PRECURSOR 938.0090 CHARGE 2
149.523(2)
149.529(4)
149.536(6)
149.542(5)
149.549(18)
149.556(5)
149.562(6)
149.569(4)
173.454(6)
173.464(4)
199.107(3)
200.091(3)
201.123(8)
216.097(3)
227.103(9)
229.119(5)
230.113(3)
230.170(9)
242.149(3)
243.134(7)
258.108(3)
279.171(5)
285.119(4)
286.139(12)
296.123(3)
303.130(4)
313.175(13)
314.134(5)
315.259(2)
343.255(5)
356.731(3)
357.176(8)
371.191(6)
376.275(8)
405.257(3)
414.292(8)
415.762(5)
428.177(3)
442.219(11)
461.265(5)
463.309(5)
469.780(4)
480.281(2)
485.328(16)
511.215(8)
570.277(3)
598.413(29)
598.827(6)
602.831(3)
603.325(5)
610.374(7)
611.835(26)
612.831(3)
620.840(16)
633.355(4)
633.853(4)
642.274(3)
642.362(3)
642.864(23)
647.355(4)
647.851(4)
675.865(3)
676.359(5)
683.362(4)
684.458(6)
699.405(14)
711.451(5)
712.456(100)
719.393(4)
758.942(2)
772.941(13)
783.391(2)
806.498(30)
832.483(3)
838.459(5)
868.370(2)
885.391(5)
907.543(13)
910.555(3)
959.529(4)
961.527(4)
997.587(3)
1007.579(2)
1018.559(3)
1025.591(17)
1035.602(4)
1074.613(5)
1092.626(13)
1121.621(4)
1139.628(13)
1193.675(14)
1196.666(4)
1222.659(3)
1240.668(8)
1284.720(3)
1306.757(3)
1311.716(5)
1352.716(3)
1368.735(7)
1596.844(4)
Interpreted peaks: 230.113 int TAG; 230.170 whole tag; 242.149 int AGL; 279.171 y2; 285.119 int SNT-H2O; 286.139 int GLD; 296.123 int PES-H2O; 303.130 int SNT; 314.134 int PES; 315.259 a1; 343.255 b1; 357.176 int AGLD; 414.292 b2; 428.177 int NPES; 485.328 b3; 598.413 b4; 684.458 a5; 712.456 b5; 997.587 a8; 1007.579 b8-H2O; 1025.591 b8; 1121.621 b9-H2O; 1139.628 b9; 1222.659 b10-H2O; 1240.668 b10; 1311.716 b11; 1368.735 b12; 1596.844 b14
Best hit: (tmt)-LAALNPESNTAGLDIF
Match confidence: 99%
Formula: C81[13C]4H136N19[15N]O27
Matched intensity: 39%
Neutral mass: 1874.003 Da

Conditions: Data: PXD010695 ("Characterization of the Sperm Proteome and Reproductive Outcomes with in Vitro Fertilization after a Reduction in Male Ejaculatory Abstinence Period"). The sample originates from Homo sapiens. Sample conditions: material: sperm from semen; clinical group: normal. Digestion: trypsin. Fragmentation by HCD; spectra measured on Orbitrap Fusion.